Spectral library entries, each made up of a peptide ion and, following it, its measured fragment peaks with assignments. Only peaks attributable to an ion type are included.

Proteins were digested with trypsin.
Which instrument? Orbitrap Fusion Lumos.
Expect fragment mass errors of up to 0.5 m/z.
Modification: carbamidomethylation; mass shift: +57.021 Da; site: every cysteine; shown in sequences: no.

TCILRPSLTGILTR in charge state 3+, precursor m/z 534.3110
157.18	116	y1-H2O
175.18	131	y1
258.19	108	y2-H2O
262.09	279	b2
387.22	132	y7^2+
389.30	149	y3
557.42	145	y10^2+
559.38	161	y5
613.98	518	y11^2+
660.45	157	y6
670.46	999	y12^2+
750.52	284	y13^2+
Certainty: 99%

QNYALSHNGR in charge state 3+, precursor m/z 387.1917
136.07	253	immonium Y
175.14	999	y1
232.16	323	y2
377.91	528	y7^2+
460.25	455	b4-NH3
483.32	137	y4
570.35	183	y5
Certainty: 99%

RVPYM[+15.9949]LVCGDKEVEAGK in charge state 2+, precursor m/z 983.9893
129.22	515	a1 or y1-H2O
147.12	404	y1
204.16	388	y2
228.22	569	a2
256.21	643	b2
275.18	999	y3
386.20	302	y4-H2O
404.27	575	y4
488.39	410	a4
503.36	386	y5
632.30	256	y6
760.45	340	y7
761.59	188	y7 13C
875.57	338	b7 or y8
1035.50	189	b8
Certainty: 99%

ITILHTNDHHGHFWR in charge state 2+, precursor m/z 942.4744
110.14	286	immonium H
175.17	697	y1
197.15	165	b2-H2O
215.21	395	b2
310.24	845	b3-H2O
328.26	223	b3
343.16	171	y2-H2O
361.23	195	y2
441.29	134	b4
508.31	247	y3
550.40	233	a5
578.38	246	b5
645.43	174	y4
679.52	154	b6
702.35	533	y5
722.49	547	y11^2+
778.96	465	y12^2+
835.55	179	y13^2+
839.43	460	y6
908.54	262	b8
933.41	573	precursor-H2O^2+
976.48	999	y7
1091.47	143	y8
1205.48	150	y9
1306.52	284	y10
1443.58	137	y11
Certainty: 99%

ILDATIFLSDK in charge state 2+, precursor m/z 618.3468
120.18	200	immonium F
129.16	175	y1-H2O
147.18	94	y1
199.26	891	a2
227.24	371	b2
342.27	225	b3
349.27	147	y3
462.32	117	y4
496.35	81	b5-H2O or y9-H2O^2+
505.28	126	y9^2+
722.39	161	y6
823.45	244	y7
894.49	215	y8
991.53	93	y9-H2O
1009.51	999	y9
1010.52	96	y9 13C
1122.57	238	y10
Certainty: 99%